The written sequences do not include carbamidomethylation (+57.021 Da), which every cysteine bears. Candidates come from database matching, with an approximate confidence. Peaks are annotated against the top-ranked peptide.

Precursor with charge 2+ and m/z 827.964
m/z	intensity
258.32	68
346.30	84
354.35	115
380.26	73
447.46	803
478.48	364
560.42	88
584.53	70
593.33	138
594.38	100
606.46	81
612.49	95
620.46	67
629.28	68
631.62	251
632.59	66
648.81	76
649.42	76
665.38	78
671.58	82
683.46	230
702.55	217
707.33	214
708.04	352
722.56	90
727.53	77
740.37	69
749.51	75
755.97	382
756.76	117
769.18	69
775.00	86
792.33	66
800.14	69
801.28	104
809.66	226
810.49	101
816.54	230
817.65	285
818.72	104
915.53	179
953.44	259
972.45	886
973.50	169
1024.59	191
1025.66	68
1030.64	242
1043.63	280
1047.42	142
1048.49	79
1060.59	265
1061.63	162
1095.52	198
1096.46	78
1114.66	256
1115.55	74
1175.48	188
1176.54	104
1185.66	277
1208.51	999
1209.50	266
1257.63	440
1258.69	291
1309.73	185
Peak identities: 1208.51 b14, 972.45 y10, 447.46 y4, 1043.63 y11, 1185.66 y13, 1209.50 b14 M+1, 953.44 b11, 1114.66 y12, 631.62 y6, 683.46 b8, 702.55 y7, 1095.52 b13, 1024.59 b12, 1309.73 b15, 915.53 y9, 973.50 y10 M+1, 593.33 y13++, 801.28 y8, 612.49 b7, 722.56 b9-H2O, 560.42 y5, 346.30 y3, 1096.46 b13 M+1, 665.38 b8-H2O, 1115.55 y12 M+1, 740.37 b9, 632.59 y6 M+1
Best candidate: VGEAIAAAGNVAAITAQK (99%)
Calculated monoisotopic mass: 1653.9050 Da; Explained intensity: 54%; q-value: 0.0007; Source protein: tyrosinase (M408DRAFT_311628, A0A0C3ARA1); Position in protein: 493-510; Taxon: Serendipita vermifera; Precursor neutral mass: 1653.913 Da; Order taken from the database: V1-I5, A16-K18

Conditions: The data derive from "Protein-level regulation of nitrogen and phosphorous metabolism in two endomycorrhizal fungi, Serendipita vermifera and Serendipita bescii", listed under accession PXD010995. Taxonomy: Serendipita vermifera MAFF 305830. Sample details: method: 2D LC-MS/MS, LTQ Orbitrap. The proteins were cleaved with trypsin. The fragment scans are low resolution (about ±0.5 m/z).